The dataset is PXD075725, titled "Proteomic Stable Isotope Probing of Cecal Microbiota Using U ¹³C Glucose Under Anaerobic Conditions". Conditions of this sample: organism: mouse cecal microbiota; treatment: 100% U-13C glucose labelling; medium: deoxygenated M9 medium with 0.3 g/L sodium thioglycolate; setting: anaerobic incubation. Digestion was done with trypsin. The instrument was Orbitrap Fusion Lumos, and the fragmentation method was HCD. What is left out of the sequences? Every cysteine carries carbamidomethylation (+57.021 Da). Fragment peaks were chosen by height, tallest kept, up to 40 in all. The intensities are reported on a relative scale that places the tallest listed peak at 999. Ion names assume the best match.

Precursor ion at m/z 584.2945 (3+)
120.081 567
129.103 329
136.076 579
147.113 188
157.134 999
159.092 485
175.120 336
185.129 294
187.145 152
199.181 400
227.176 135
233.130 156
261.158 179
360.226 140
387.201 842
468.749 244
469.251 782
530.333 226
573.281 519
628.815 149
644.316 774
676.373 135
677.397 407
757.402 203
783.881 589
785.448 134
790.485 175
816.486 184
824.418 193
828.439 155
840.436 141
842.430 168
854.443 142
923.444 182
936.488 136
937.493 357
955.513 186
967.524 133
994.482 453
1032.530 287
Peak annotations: y1 175.120, y3 387.201, y4 573.281, y5 644.316, y6 757.402, y7 828.439, y9 1032.530, y11²⁺ 628.815, y13²⁺ 783.881, b2 185.129, b8 923.444, b9 994.482, a2 157.134, F immonium 120.081, Y immonium 136.076, W immonium 159.092
Possible identities:
#1 ALYFSHGFAIAWPDR (very high)
Molecular formula: C85H115N21O20; Calculated monoisotopic mass: 1749.8627 Da; Mass error: -0.6 ppm; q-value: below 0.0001; Observed mass: 1749.862 Da; Residues whose order the peaks leave open: A1-L2, Y3-F4, S5-H6, G7-F8, P13-D14